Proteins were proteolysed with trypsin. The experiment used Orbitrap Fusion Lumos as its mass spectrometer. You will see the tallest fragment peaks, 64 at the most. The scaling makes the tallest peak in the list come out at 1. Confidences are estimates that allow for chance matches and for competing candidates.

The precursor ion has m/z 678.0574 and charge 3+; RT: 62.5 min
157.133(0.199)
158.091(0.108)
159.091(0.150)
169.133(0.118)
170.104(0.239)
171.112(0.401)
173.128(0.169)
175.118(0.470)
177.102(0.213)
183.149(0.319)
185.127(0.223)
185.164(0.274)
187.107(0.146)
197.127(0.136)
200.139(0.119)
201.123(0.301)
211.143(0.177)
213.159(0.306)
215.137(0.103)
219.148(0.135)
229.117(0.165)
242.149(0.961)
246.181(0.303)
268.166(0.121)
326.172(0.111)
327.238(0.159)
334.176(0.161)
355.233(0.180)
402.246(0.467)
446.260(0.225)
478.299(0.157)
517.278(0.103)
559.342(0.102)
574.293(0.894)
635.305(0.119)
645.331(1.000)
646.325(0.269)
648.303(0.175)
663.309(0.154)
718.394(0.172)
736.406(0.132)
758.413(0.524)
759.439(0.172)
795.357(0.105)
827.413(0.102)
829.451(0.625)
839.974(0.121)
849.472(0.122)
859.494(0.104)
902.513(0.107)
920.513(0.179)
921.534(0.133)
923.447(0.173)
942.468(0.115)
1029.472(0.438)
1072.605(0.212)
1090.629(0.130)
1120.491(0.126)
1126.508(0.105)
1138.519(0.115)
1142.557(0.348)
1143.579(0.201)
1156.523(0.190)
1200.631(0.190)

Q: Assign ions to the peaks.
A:
- 175.12: y1 +R
- 402.25: y4 +GGL
- 574.29: y6 +GD
- 645.33: y7 +A
- 758.41: y8 +L
- 829.45: y9 +A
- 1200.63: y14
- 171.11: b2 +AV
- 242.15: b3 +A
- 355.23: b4 +L
- 1090.63: b13
- 158.09: y1-NH3
- 1072.61: b13-H2O
- 327.24: a4
- 157.13: internal-AL-CO
- 173.13: internal-SI-CO
- 183.15: internal-LP-CO
- 185.13: internal-AL
- 201.12: internal-SI
- 211.14: internal-LP
- 268.17: internal-PLG
- 478.30: internal-PLGPI

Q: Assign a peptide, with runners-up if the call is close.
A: AVALPLGPIGGGSIALAGDGGLR (0.99)

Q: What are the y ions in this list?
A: y1, y4, y6, y7, y8, y9 and y14.

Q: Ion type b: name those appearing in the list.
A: b2, b3, b4 and b13.

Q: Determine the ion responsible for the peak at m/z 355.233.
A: Peak m/z 355.233 -> b4: the first 4 residues (AVAL), charge 1+.